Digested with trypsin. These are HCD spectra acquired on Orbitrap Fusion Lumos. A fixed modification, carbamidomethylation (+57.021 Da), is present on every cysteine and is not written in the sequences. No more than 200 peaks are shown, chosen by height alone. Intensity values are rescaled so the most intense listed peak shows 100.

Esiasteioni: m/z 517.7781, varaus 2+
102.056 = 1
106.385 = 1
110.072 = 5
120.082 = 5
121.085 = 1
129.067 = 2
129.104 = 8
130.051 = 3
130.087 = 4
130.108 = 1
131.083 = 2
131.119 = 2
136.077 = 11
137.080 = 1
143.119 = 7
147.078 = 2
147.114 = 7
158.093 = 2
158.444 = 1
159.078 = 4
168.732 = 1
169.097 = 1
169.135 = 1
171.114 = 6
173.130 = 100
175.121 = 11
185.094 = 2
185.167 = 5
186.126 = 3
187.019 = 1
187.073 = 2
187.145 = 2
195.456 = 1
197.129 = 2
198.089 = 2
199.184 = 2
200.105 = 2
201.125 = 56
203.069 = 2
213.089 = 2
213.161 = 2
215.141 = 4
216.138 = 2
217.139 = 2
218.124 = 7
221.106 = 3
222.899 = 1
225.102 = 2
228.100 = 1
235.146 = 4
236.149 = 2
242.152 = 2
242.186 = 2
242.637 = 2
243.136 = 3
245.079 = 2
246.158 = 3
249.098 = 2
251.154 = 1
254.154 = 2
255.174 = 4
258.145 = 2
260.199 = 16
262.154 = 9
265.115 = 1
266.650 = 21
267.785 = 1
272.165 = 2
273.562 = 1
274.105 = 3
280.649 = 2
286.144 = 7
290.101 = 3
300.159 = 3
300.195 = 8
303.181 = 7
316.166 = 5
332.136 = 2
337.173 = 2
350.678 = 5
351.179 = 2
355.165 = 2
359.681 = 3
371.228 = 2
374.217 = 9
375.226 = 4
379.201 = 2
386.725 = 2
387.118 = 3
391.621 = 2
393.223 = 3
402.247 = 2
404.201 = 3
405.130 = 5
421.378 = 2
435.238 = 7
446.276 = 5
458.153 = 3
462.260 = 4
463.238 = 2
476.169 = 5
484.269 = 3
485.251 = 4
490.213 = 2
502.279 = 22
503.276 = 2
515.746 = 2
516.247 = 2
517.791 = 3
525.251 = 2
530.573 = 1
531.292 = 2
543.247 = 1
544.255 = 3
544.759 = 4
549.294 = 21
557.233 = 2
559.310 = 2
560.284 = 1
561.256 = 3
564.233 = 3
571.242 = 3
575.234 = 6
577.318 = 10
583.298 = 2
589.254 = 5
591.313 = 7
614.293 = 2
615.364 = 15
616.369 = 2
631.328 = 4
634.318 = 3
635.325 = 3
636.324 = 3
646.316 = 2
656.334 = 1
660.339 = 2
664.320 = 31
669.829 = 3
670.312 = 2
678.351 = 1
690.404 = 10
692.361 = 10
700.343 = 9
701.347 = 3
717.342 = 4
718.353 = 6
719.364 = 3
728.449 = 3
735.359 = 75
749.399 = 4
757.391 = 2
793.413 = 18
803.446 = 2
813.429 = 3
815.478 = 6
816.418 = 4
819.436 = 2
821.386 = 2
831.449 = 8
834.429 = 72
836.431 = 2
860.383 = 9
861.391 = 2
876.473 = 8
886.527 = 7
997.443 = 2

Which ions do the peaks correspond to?
147.114 is y(1) +K, 260.199 is y(2) +L, 375.226 is y(3) +D, 462.260 is y(4) +S, 549.294 is y(5) +S, 664.320 is y(6) +N[+0.9840], 735.359 is y(7) +A, 834.429 is y(8) +V, 201.125 is b(2) +SL, 300.195 is b(3) +V, 371.228 is b(4) +A, 129.104 is y(1)-H2O, 130.087 is y(1)-NH3, 646.316 is y(6)-H2O, 717.342 is y(7)-H2O, 816.418 is y(8)-H2O, 173.130 is a(2), 143.119 is int(VA-CO), 159.078 is int(AN[+0.9840]-CO), 171.114 is int(VA), 185.167 is int(LV-CO), 187.073 is int(AN[+0.9840]), 203.069 is int(N[+0.9840]S), 213.161 is int(LV), 274.105 is int(AN[+0.9840]S), 286.144 is int(VAN[+0.9840]), 290.101 is int(N[+0.9840]SS), 405.130 is int(N[+0.9840]SSD), 130.108 is y(1)-H2O M+1

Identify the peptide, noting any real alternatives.
SLVAN[+0.9840]SSDLK
Certainty: firm
Next best: none in contention

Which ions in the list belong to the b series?
b2, b3 and b4.

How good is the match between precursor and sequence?
The theoretical value, m/z 517.7719, yields a relative error of +12.1 ppm.

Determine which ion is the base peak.
Ion a(2) is the peak at m/z 173.130: the first 2 residues (SL), charge 1+, minus CO.

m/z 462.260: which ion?
The signal at m/z 462.260 corresponds to y(4), namely the last 4 residues (SDLK), charge 1+.